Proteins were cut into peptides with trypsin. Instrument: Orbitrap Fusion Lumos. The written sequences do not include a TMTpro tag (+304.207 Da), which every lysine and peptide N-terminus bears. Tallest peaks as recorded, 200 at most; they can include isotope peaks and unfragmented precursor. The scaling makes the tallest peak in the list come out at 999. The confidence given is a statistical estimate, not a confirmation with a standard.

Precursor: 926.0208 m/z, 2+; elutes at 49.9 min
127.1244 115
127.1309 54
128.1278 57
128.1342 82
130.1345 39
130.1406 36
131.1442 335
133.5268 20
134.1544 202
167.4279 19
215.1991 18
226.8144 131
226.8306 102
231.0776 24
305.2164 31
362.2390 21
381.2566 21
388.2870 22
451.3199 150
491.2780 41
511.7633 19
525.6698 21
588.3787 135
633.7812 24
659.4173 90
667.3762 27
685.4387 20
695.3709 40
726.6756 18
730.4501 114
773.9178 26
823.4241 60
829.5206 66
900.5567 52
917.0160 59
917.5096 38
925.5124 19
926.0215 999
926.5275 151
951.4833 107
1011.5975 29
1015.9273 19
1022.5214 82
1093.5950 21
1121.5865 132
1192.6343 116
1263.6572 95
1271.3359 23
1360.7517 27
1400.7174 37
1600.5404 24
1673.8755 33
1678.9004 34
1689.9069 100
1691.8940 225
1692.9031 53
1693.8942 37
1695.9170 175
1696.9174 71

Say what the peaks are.
127.1244 reporter ion, 127.1309 reporter ion, 128.1278 reporter ion, 128.1342 reporter ion, 130.1345 reporter ion, 130.1406 reporter ion, 131.1442 reporter ion, 134.1544 reporter ion, 305.2164 whole tag, 362.2390 b1, 451.3199 y1, 491.2780 b2, 588.3787 y2, 659.4173 y3, 667.3762 a4, 695.3709 b4, 730.4501 y4, 823.4241 b5, 829.5206 y5, 900.5567 y6, 917.0160 prec-H2O 2+, 917.5096 prec-H2O 2+ 13C, 926.0215 prec 2+, 926.5275 prec 2+ 13C, 951.4833 b6, 1011.5975 y7-NH3, 1022.5214 b7, 1093.5950 a8, 1121.5865 b8, 1192.6343 b9, 1263.6572 b10, 1360.7517 y10, 1400.7174 b11

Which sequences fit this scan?
#1 GEGFQQAVAAHK	0.99

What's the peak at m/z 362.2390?
mz=362.2390; ion=b1; description=the first residue (G), charge 1+

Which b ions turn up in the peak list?
b1, b2, b4, b5, b6, b7, b8, b9, b10 and b11.

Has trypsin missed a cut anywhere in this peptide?
There are none.

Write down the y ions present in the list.
y1, y2, y3, y4, y5, y6 and y10.